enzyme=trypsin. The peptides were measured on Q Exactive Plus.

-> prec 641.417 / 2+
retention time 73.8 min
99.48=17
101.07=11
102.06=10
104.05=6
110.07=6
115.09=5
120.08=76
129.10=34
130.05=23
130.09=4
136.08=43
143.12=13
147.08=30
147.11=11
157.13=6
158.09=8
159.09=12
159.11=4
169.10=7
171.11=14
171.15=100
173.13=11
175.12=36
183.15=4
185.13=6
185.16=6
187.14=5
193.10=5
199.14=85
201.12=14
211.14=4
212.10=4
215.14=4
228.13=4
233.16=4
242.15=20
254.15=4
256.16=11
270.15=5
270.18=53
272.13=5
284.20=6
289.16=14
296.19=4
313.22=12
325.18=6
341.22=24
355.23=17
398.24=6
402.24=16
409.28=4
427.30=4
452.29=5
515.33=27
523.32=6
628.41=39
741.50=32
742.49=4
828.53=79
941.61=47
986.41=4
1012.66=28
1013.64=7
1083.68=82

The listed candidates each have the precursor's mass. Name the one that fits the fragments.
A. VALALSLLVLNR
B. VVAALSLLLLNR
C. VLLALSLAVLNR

VVAALSLLLLNR (B). Matched b and y ion counts: 6 for A, 13 for B and 3 for C.

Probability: 0.99
Fragment annotation:
mz,ion
171.15,a2+
199.14,b2+
1083.68,y10+
828.53,y7+
270.18,b3+
941.61,y8+
628.41,y5+
175.12,y1+
741.50,y6+
1012.66,y9+
515.33,y4+
341.22,b4+
242.15,internal VAA
355.23,internal VAAL
402.24,y3+
171.11,internal VA
201.12,internal LS
289.16,y2+
143.12,internal VA-CO
313.22,a4+
256.16,internal AAL
173.13,internal LS-CO
158.09,y1-NH3+
523.32,b6-H2O+
185.13,internal AL
157.13,internal AL-CO
272.13,y2-NH3+
228.13,internal LN